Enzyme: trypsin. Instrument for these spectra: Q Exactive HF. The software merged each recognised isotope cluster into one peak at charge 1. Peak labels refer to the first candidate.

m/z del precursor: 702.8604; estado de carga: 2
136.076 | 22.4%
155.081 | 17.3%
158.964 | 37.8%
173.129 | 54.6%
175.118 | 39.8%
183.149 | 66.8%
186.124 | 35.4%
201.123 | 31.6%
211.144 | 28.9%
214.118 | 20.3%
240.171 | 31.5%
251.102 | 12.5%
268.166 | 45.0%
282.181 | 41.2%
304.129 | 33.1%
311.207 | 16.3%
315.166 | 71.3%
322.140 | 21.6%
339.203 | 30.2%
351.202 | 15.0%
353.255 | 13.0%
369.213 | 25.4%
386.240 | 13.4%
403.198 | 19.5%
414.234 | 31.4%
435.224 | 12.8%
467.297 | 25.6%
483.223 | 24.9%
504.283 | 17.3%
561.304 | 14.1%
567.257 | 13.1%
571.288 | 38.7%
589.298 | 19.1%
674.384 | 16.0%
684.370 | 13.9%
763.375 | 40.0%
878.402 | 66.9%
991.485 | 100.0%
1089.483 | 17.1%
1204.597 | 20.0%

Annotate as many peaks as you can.
991.485 is y8, 315.166 is b3, 878.402 is y7, 173.129 is a2, 763.375 is y6, 175.118 is y1, 201.123 is b2, 414.234 is b4, 1204.597 is y10, 386.240 is a4

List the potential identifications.
SINVIDATTWER
Conf.: 99%